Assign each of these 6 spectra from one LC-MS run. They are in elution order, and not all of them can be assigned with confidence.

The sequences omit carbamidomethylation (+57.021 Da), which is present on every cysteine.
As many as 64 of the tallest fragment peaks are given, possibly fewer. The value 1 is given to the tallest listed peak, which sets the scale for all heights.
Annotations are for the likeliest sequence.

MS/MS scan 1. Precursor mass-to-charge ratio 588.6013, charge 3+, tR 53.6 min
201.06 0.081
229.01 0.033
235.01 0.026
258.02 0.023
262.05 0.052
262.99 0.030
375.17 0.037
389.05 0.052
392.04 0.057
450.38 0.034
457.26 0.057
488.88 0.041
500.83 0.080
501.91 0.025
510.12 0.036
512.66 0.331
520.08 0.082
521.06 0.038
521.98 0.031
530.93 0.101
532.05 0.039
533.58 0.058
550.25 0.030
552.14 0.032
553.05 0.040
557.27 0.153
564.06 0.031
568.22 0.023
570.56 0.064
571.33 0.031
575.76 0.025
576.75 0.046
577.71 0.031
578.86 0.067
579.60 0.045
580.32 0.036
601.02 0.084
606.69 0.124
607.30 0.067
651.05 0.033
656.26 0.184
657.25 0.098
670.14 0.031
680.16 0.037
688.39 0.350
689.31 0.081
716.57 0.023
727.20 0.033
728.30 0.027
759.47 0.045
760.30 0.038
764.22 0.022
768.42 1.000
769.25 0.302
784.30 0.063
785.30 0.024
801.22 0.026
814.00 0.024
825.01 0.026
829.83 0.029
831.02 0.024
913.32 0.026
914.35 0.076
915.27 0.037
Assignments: y8++ 450.38, y9++ 500.83, y10++ 557.27, y11++ 606.69, y12++ 688.39, y13++ 768.42, y13+++ 512.66, y14++ 825.01, b2 229.01, b3 389.05, b4 552.14, b6 764.22, a2 201.06
First choice: N(+0.98)ICYVITHGDAKDQE (prob. 0.98)

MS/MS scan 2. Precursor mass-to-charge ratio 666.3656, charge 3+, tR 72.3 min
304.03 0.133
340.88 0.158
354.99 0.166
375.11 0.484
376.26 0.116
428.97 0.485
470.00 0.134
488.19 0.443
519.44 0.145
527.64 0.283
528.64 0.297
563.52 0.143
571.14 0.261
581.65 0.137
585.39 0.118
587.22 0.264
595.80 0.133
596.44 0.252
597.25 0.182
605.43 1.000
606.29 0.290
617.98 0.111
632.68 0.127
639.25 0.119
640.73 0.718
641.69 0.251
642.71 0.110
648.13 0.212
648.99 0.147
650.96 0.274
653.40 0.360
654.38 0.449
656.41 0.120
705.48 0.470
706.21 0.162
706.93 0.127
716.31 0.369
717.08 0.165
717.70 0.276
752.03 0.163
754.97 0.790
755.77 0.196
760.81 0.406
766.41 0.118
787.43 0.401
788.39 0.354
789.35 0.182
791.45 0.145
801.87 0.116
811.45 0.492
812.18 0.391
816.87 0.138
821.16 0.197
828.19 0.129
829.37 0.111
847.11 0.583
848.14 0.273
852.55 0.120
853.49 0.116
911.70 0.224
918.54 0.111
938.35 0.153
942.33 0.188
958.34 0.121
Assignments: y2 304.03, y3 375.11, y4 488.19, y5 587.22, y6 716.31, y7 787.43, y10++ 527.64, b7 942.33, b10++ 605.43, b11++ 640.73, b12++ 705.48, b13++ 754.97, b14++ 811.45, b15++ 847.11, b10-H2O++ 596.44, b16++ or y16-H2O++ 911.70, y3 isotope 376.26
First choice: RWLVLCNPGLAEVIAER via the M+1 peak (prob. 0.90)

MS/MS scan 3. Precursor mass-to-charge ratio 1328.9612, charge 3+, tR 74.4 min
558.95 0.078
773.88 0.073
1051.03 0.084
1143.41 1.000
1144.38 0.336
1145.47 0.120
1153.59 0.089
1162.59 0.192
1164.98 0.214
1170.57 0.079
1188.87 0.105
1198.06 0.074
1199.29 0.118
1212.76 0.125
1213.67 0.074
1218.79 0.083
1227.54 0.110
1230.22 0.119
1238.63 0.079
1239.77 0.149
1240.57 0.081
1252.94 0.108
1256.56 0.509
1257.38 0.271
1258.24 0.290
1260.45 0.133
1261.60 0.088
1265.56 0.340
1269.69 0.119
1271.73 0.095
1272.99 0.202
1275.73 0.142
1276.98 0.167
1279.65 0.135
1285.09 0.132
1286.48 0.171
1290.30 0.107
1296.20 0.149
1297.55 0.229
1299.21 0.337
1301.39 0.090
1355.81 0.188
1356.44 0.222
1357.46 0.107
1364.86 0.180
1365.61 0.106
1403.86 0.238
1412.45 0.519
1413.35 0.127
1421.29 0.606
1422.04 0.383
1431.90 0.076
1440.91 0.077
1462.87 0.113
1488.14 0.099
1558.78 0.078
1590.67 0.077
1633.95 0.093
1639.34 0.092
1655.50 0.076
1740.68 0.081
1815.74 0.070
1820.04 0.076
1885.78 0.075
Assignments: y11 1143.41, y12 1256.56, y14 1440.91, b13 1558.78, b16 1815.74, b21++ 1164.98, b23++ 1272.99, b25++ 1364.86, b26++ 1421.29, y12-H2O 1238.63, b24-H2O++ 1299.21, b25-H2O++ 1355.81, b26-H2O++ 1412.45, y11 isotope 1144.38, y12 isotope 1257.38
First choice: LHNTPVQDEYDFVGSLNQEAASQAILPEEPGSESSPK via the M+1 peak (prob. 0.55)

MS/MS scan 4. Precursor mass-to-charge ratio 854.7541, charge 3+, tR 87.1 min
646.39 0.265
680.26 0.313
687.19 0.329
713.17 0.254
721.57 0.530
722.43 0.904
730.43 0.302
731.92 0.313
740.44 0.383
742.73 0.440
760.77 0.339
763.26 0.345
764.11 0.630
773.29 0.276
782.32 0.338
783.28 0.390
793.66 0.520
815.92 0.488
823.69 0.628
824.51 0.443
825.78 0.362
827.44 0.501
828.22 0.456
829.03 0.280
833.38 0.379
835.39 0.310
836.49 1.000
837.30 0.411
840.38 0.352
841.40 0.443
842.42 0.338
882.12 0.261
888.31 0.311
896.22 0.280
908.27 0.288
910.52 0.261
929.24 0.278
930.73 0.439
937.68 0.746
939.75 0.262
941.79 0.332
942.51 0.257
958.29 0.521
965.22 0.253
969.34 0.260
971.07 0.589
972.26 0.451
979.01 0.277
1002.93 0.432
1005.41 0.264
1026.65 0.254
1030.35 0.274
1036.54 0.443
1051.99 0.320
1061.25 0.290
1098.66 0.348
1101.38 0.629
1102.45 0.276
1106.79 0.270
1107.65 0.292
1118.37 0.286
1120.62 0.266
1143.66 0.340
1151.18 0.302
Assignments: y6 680.26, y8 908.27, y9 1036.54, b9 1026.65, b15++ 827.44, b17++ 941.79
First choice: YLYSASIDLNDGNVQDIFALSSR via the M+1 peak (prob. 0.55) / YLYSASIDLN(+0.98)DGNVQDIFALSSR (prob. 0.10) / YLYSASIDLNDGN(+0.98)VQDIFALSSR (prob. 0.10)

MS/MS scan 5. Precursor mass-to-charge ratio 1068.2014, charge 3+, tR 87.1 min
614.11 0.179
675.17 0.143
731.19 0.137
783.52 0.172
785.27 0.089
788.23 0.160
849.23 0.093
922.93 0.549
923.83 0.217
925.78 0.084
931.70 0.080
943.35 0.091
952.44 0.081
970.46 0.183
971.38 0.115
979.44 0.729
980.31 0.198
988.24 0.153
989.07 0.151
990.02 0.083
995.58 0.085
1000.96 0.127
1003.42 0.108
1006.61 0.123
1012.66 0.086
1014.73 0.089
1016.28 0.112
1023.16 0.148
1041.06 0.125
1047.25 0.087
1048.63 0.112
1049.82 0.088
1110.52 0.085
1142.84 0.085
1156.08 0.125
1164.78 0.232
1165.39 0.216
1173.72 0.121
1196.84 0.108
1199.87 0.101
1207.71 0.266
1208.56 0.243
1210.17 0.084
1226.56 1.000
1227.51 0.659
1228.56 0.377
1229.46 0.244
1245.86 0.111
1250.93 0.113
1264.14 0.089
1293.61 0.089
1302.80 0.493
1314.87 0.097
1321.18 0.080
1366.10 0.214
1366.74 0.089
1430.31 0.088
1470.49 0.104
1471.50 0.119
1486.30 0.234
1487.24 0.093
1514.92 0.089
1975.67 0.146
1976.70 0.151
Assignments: y6 675.17, y7 788.23, y9 1016.28, b17++ 931.70, b18 1975.67, b18++ 988.24, b27++ 1486.30, b28++ 1514.92, b17-H2O++ 922.93, b18-H2O++ 979.44, b18 isotope 1976.70
First choice: GYWASLDASTQTTHELTIPNN(+0.98)LIGCIIGR (prob. 0.25) / GYWASLDASTQTTHELTIPNNLIGCIIGR via the M+1 peak (prob. 0.10) / GYWASLDASTQTTHELTIPN(+0.98)NLIGCIIGR (prob. 0.05) / GYWASLDASTQ(+0.98)TTHELTIPNNLIGCIIGR (prob. 0.05)

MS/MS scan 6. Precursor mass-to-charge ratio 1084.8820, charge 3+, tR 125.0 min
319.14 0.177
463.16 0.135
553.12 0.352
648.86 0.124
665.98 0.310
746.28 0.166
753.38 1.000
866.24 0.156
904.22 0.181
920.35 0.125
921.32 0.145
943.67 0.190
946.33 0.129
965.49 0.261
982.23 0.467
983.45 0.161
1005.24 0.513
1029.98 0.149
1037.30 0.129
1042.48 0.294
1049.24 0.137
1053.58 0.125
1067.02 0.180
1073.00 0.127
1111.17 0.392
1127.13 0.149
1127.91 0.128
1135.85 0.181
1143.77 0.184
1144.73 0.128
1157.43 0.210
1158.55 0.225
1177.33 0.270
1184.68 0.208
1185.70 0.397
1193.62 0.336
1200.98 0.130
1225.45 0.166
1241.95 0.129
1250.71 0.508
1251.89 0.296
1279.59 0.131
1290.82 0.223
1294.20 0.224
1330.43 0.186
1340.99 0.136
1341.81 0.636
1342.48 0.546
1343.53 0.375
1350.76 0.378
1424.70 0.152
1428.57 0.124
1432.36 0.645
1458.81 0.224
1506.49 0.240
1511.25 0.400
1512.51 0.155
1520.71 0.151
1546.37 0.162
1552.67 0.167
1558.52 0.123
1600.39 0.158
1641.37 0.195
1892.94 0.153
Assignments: y3 319.14, y5 553.12, y6 665.98, y7 753.38, y8 866.24, y9 965.49, y19++ 1005.24, y21++ 1135.85, y22++ 1185.70, y23++ 1250.71, b8 982.23, b11 1342.48, b20++ 1143.77, b21++ 1193.62, b27++ 1511.25, b10-H2O 1225.45, b21-H2O++ 1184.68, b24-H2O++ 1340.99, b11 isotope 1343.53
First choice: MTQIMFETFNVPAMYVAIQAVLSLYASGR via the M+1 peak (prob. 0.55) / MTQ(+0.98)IMFETFNVPAMYVAIQAVLSLYASGR (prob. 0.20) / MTQIMFETFNVPAMYVAIQ(+0.98)AVLSLYASGR (prob. 0.05) / MTQIMFETFN(+0.98)VPAMYVAIQAVLSLYASGR (prob. 0.05)

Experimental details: Protease for the digest: trypsin. How were the ions fragmented? By CID. Fragment masses are of low resolution, good to about 0.5 m/z.